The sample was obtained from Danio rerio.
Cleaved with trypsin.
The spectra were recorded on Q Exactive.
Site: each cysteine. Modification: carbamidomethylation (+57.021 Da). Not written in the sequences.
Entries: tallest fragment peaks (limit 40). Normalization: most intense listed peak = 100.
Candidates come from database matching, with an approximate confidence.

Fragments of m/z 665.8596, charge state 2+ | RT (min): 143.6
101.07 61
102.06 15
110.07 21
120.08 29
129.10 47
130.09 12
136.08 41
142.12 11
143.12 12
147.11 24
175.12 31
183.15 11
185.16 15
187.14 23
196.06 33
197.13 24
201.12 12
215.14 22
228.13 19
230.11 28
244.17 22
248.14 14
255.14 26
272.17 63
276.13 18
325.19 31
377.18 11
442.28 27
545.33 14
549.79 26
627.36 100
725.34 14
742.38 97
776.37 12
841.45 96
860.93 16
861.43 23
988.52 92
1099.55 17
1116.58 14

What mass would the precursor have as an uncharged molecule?
The m/z less the proton mass (1.00728), all multiplied by 2, is 1329.705 Da.

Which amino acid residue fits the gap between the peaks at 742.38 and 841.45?
The gap comes to 99.07. The residue that fits is valine (V), residue mass 99.07.

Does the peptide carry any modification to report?
No, none to report.

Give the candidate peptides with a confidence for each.
LTQFVDGQGLPR
Confidence: 0.99

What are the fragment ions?
- immonium Q, 101.07
- immonium F, 120.08
- y1, 175.12
- a2, 187.14
- b2-H2O, 197.13
- b2, 215.14
- internal-TQ, 230.11
- internal-QF-CO, 248.14
- y2-NH3, 255.14
- y2, 272.17
- internal-QF, 276.13
- b3-H2O, 325.19
- internal-TQF, 377.18
- y4, 442.28
- y10-H2O^2, 549.79
- y6, 627.36
- y7, 742.38
- y8, 841.45
- y9, 988.52
- y10-NH3, 1099.55
- y10, 1116.58